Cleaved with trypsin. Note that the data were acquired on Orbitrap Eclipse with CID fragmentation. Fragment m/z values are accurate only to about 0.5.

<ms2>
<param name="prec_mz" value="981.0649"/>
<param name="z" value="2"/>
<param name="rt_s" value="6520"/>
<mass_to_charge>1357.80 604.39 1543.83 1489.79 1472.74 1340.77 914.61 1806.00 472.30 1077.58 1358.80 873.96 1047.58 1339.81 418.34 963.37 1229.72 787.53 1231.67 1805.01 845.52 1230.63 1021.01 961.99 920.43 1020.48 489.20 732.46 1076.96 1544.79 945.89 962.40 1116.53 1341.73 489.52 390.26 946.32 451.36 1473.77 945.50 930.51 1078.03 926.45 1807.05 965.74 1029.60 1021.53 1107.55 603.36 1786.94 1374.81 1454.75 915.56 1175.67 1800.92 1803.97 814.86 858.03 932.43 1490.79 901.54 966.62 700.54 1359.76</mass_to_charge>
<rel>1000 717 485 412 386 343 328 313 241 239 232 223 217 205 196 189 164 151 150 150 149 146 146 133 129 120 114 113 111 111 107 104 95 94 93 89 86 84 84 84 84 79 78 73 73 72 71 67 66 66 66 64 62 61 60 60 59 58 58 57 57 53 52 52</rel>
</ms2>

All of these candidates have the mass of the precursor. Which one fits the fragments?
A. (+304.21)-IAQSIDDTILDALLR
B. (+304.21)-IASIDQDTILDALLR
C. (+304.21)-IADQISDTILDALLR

(+304.21)-IADQISDTILDALLR, listed as C.

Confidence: 99%
Fragment ions:
| m/z | ion |
|---|---|
| 390.26 | a_1 |
| 418.34 | b_1 |
| 472.30 | y_4 |
| 489.20 | b_2 |
| 604.39 | b_3 |
| 700.54 | y_6 |
| 732.46 | b_4 |
| 845.52 | b_5 |
| 914.61 | y_8 |
| 932.43 | b_6 |
| 1047.58 | b_7 |
| 1116.53 | y_10 |
| 1229.72 | y_11 |
| 1230.63 | y_11 isotope |
| 1339.81 | y_12-H2O |
| 1340.77 | y_12-NH3 |
| 1341.73 | y_12-NH3 isotope |
| 1357.80 | y_12 |
| 1358.80 | y_12 isotope |
| 1374.81 | b_10 |
| 1454.75 | y_13-H2O |
| 1472.74 | y_13 |
| 1473.77 | y_13 isotope |
| 1489.79 | b_11 |
| 1490.79 | b_11 isotope |
| 1543.83 | y_14 |
| 1544.79 | y_14 isotope |
| 1786.94 | b_14 |